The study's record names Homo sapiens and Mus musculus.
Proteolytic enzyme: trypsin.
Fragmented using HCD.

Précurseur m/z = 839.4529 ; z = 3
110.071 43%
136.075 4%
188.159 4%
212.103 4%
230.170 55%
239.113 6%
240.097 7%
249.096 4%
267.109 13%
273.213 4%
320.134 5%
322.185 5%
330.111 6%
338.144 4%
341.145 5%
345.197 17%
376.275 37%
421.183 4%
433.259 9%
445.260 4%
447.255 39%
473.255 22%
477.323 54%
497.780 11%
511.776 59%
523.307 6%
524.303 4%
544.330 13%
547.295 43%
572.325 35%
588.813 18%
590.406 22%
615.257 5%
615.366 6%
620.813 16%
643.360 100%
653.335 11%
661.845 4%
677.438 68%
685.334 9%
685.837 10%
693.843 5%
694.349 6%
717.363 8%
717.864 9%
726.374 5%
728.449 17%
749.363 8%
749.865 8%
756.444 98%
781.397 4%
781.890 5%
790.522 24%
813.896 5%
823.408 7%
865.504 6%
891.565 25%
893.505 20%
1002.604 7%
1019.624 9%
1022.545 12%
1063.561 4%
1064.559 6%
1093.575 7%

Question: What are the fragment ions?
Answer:
643.36	b4
756.44	b5
677.44	y4
511.78	b7(2+)
230.17	intact tag
477.32	y2
110.07	imm(H)
547.30	b8(2+)
447.26	b6(2+)
376.28	y1
572.33	b3
891.57	y6
790.52	y5
590.41	y3
473.26	b2
893.51	b6
345.20	b1
728.45	a5
620.81	b9(2+)
544.33	a3
267.11	internal HE
1022.55	b7
685.84	b10(2+)+i
1019.62	y7
685.33	b10(2+)
749.87	b11(2+)+i
749.36	b11(2+)
1093.58	b8
1002.60	y7-NH3
615.37	a4
865.50	a6
239.11	internal HE-CO
320.13	internal HEA-H2O
322.19	internal AIH
338.14	internal HEA
445.26	a2
249.10	internal HE-H2O

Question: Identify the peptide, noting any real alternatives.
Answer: (tmt)-DQVAIHEAM(ox)EQQTISITK(tmt)
ID confidence: 99%

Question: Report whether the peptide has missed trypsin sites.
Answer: None present.

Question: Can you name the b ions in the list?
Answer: b1, b2, b3, b4, b5, b6, b7, b8, b9, b10 and b11.

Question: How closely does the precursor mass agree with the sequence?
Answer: The calculated m/z equals 839.4525; accordingly, the error equals +0.4 ppm.